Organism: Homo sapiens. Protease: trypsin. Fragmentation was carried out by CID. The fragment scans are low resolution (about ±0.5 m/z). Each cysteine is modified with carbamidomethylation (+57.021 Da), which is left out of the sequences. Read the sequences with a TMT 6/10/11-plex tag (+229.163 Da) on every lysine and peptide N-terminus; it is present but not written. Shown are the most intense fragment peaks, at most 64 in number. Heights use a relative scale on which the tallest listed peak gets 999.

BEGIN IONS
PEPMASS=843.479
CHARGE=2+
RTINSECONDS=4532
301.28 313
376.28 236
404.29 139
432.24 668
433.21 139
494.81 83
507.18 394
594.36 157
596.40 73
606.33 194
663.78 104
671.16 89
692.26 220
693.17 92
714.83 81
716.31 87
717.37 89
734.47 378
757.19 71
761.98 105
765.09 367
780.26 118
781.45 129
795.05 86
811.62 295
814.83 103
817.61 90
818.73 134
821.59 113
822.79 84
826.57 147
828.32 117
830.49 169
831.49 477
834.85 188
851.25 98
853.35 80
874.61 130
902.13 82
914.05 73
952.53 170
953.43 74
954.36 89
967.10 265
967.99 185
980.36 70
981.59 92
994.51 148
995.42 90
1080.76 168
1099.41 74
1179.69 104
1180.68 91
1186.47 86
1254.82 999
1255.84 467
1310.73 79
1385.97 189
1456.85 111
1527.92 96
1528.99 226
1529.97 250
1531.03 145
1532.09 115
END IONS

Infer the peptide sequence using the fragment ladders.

In neutral form, the 2+ precursor at m/z 843.479 has a mass of 1684.943 Da.

y series, C-terminal residue first, counted from water plus a proton (19.018):
y1 376.28: +357.26 = K(+229.16)
y2 507.18: +130.90 = M
y3 606.33: +99.15 = V
y4 734.47: +128.14 = Q
y6 994.51: +260.04 = a gap that fits E + M, or F + L/I, or L/I + M(+15.99), or P + Y (order open)
y8 1254.82: +260.31 = a gap that fits E + M, or F + L/I, or L/I + M(+15.99), or P + Y (order open)
y9 1385.97: +131.15 = M
MH+ - last y ion: 299.98 = A with the terminal +229.16

Reading the b ions from the N-terminus, with a proton (1.007) as the start:
b1 301.28: +300.27 = A with the terminal +229.16
b2 432.24: +130.96 = M
b4 692.26: +260.02 = a gap that fits E + M, or F + L/I, or L/I + M(+15.99), or P + Y (order open)
b6 952.53: +260.27 = a gap that fits E + M, or F + L/I, or L/I + M(+15.99), or P + Y (order open)
b7 1080.76: +128.23 = Q
b8 1179.69: +98.93 = V
b9 1310.73: +131.04 = M
What remains between the final b ion and the whole peptide (MH+, less water)? 357.21 = K(+229.16)

Result: AM(260.02 Da)(260.27 Da)QVMK, incomplete where a mass is shown.

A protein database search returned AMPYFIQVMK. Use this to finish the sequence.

Gap 260.02 -> PY (260.116)
Gap 260.27 -> FI (260.152)
Peptide mass: 1684.945 Da (calculated).

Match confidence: very high
Fragment annotation:
m/z 301.28: b1
m/z 376.28: y1
m/z 404.29: a2
m/z 432.24: b2
m/z 433.21: b2 13C
m/z 507.18: y2
m/z 606.33: y3
m/z 692.26: b4
m/z 693.17: b4 13C
m/z 716.31: y4-18
m/z 717.37: y4-17
m/z 734.47: y4
m/z 830.49: y5-17
m/z 952.53: b6
m/z 953.43: b6 13C
m/z 994.51: y6
m/z 995.42: y6 13C
m/z 1080.76: b7
m/z 1179.69: b8
m/z 1180.68: b8 13C
m/z 1254.82: y8
m/z 1255.84: y8 13C
m/z 1310.73: b9
m/z 1385.97: y9